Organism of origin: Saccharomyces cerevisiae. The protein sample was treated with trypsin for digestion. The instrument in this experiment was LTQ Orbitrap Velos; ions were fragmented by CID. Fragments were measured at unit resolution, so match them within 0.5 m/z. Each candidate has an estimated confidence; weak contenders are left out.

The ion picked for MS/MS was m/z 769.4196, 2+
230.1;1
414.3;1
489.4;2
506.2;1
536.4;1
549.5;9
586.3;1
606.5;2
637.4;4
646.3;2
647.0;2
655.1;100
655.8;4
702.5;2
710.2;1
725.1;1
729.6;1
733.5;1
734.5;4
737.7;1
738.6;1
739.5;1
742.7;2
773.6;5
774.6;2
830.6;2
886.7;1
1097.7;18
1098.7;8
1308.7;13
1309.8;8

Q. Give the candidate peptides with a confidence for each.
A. TQPNPNIANVTAGLK - very high, 99%

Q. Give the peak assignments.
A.
489.4	y5
773.6	y8 +ANV
1097.7	y11 +PNI
549.5	y11^2+
606.5	y12^2+ +N
1308.7	y13 +P
655.1	y13^2+
774.6	y8 isotope
1098.7	y11 isotope
1309.8	y13 isotope

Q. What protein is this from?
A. Alcohol dehydrogenase 4 (ADH4, P10127), residues 69 to 83.

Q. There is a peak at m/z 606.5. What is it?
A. mz=606.5; ion=y12^2+; description=the last 12 residues (NPNIANVTAGLK), charge 2+

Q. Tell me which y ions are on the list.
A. y5, y8, y11, y12 and y13.